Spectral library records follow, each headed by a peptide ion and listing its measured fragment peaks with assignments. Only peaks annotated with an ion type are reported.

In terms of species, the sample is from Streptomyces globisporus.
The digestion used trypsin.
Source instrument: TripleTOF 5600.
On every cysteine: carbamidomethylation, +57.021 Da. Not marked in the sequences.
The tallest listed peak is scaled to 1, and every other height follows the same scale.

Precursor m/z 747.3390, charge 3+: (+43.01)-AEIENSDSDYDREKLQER
BEGIN PEAKS
87.057 0.20 "a1"
115.051 0.66 "b1"
175.121 0.44 "y1"
244.095 1.00 "b2"
357.184 0.21 "b3"
618.826 0.12 "y9++"
719.857 0.26 "y11++"
820.871 0.18 "y13++"
877.897 0.85 "y14++"
942.418 0.44 "y15++"
958.537 0.20 "y7"
998.959 0.44 "y16++"
1054.477 0.16 "y17-H2O++"
1063.485 0.11 "y17++"
1236.620 0.18 "y9"
1865.846 0.39 "y15-H2O"
END PEAKS
Est. probability: 85%